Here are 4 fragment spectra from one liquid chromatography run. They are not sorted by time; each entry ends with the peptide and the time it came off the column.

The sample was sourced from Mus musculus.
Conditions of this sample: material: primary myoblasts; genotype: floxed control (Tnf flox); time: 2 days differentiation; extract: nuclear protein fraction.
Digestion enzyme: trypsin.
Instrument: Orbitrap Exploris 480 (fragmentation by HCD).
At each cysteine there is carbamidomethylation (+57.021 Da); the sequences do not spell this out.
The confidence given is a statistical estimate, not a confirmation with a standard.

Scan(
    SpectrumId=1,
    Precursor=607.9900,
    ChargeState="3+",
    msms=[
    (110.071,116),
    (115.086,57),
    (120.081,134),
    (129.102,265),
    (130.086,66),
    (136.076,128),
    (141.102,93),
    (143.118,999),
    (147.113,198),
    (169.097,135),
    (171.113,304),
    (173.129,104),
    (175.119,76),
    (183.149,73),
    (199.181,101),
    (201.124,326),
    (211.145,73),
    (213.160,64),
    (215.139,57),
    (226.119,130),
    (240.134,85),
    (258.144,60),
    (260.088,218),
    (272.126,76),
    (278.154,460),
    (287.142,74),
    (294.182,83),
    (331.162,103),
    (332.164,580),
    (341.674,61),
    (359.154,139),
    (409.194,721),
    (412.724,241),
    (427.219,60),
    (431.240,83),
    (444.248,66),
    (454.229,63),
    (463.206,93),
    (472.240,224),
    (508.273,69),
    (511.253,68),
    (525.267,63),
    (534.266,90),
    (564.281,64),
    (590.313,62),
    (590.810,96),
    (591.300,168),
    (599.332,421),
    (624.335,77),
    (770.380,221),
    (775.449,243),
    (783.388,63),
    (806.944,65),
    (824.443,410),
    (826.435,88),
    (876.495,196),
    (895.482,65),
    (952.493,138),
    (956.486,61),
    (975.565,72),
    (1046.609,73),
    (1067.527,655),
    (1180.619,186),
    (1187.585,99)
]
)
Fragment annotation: a2 at 143.118, y10 at 1067.527, y5 at 599.332, y7 at 824.443, int(LS) at 201.124, b2 at 171.113, y1-H2O at 129.102, y7 2+ at 412.724, int(SGD) at 260.088, y1 at 147.113, y11 at 1180.619, int(SGDV) at 359.154, y9 at 952.493, int(AP) at 169.097, F immonium at 120.081, int(PQ) at 226.119, H immonium at 110.071, int(LS-CO) at 173.129, y11 2+ at 590.810, int(AP-CO) at 141.102, y10 2+ at 534.266, y16 2+ at 826.435, b3-H2O at 240.134, y2 at 294.182, y3 at 431.240, b7-H2O at 624.335, int(GDV) at 272.126, b6-H2O at 511.253, y1-NH3 at 130.086, y8 at 895.482, int(VL) at 213.160, b3 at 258.144
Candidate: GLSGDVLIN(deam)GAPQPAHFK (confidence 99%)
Retention time: 51.6 min

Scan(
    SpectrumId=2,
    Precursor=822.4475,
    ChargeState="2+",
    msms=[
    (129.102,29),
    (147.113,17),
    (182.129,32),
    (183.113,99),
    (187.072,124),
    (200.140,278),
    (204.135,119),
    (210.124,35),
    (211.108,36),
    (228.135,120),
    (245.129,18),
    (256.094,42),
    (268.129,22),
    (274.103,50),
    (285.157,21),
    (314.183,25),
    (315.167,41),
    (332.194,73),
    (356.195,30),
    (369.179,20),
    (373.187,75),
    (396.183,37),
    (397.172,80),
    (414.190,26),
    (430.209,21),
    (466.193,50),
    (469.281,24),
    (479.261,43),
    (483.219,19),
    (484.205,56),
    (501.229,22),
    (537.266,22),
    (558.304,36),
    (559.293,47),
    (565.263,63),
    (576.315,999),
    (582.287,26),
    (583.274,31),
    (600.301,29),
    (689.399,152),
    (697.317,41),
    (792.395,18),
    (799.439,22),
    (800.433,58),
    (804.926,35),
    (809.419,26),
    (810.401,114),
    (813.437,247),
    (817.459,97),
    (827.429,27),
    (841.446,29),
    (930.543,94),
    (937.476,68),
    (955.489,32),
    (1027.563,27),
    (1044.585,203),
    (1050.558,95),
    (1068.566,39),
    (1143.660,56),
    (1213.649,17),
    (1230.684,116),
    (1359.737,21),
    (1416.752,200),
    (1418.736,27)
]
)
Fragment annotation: y5 at 576.315, a2 at 200.140, precursor-H2O 2+ at 813.437, y9 at 1044.585, y13 at 1416.752, y6 at 689.399, int(GE) at 187.072, b2 at 228.135, y2 at 204.135, y11 at 1230.684, b8-NH3 at 810.401, y7 at 817.459, b10-H2O at 1050.558, y8 at 930.543, b4-NH3 at 397.172, int(PFQ) at 373.187, y3 at 332.194, b9-H2O at 937.476, y7-NH3 at 800.433, b5-NH3 at 484.205, y10 at 1143.660, int(GES) at 274.103, y5-NH3 at 559.293, y4 at 479.261, int(GES-H2O) at 256.094, y3-NH3 at 315.167, b7-NH3 at 697.317, b10 at 1068.566, b2-NH3 at 211.108, b2-H2O at 210.124, b9 at 955.489, b6-NH3 at 583.274, int(NLQ) at 356.195, y1-H2O at 129.102, b6 at 600.301, y9-NH3 at 1027.563, b8 at 827.429, b6-H2O at 582.287, b8-H2O at 809.419, y3-H2O at 314.183, int(NLQI) at 469.281, b5 at 501.229, b3-NH3 at 268.129, int(PFQG) at 430.209, b3 at 285.157, y12 at 1359.737, b5-H2O at 483.219, int(PF) at 245.129, y1 at 147.113, y11-NH3 at 1213.649
Candidate: QVGESVNLQIPFQGK (confidence 99%)
Retention time: 64.4 min

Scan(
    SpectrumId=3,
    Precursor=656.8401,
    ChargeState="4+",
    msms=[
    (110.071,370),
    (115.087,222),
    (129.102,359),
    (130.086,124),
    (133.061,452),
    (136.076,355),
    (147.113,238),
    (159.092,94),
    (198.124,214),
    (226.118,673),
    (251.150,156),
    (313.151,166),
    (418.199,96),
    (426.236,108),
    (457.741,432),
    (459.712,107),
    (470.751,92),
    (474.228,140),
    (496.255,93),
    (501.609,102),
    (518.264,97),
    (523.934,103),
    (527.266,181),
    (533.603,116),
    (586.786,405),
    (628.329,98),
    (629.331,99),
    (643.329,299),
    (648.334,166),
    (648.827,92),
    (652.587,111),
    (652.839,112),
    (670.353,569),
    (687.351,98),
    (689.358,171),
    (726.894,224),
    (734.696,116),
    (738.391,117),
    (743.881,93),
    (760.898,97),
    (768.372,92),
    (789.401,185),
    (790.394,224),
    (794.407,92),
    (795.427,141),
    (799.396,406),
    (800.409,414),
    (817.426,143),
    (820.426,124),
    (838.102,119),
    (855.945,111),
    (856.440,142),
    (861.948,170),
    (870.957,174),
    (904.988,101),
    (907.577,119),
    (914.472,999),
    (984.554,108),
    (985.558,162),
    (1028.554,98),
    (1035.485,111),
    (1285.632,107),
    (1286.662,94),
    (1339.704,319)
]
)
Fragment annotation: y7 at 914.472, b2 at 226.118, y11 2+ at 670.353, y7 2+ at 457.741, y20 3+ at 800.409, b14 2+ at 799.396, b10 2+ at 586.786, H immonium at 110.071, y1-H2O at 129.102, Y immonium at 136.076, y11 at 1339.704, b11 2+ at 643.329, y1 at 147.113, y12 2+ at 726.894, b14-H2O 2+ at 790.394, a2 at 198.124, y5 at 689.358, int(PSQ) at 313.151, int(HL) at 251.150, y6 at 817.426, b15 2+ 13C at 856.440, y13 2+ at 795.427, y1-NH3 at 130.086, y19 3+ at 738.391, b19 3+ at 734.696, precursor-NH3 4+ 13C at 652.839, b15 2+ at 855.945, b9 at 1035.485, precursor-NH3 4+ at 652.587, int(LPSQ) at 426.236, b8-H2O 2+ at 459.712, b11 at 1285.632, b9 2+ at 518.264, b7 2+ at 418.199, W immonium at 159.092, int(PQHEYL) at 768.372
Candidate: PQWGTHQTVHLPSQLPQHEYLK (confidence 99%)
Retention time: 45.1 min

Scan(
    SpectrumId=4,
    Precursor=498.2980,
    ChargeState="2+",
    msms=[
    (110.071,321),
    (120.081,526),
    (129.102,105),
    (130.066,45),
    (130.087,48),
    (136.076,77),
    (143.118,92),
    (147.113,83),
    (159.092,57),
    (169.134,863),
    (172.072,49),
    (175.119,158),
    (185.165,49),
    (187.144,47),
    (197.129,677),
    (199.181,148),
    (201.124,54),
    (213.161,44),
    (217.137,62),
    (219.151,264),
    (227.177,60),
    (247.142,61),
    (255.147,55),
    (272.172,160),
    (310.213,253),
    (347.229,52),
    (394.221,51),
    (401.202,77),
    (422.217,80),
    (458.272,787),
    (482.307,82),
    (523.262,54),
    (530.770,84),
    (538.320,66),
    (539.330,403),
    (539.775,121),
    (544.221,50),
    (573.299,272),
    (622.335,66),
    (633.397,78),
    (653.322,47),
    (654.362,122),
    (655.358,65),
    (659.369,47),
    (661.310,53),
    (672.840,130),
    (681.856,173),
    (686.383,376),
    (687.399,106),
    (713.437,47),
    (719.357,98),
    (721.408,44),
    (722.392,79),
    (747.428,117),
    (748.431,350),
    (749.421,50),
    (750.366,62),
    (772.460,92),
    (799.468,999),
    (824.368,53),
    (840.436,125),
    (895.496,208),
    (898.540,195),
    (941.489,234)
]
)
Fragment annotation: y7 at 799.468, a2 at 169.134, y4 at 458.272, b2 at 197.129, y6 at 686.383, y5 at 573.299, b3 at 310.213, y8 at 898.540, y1 at 175.119, int(LI-CO) at 199.181, b5 at 538.320, int(LI) at 227.177, int(VL-CO) at 185.165, int(VL) at 213.161
Candidate: PVLIDPVSR (confidence 99%)
Retention time: 45.2 min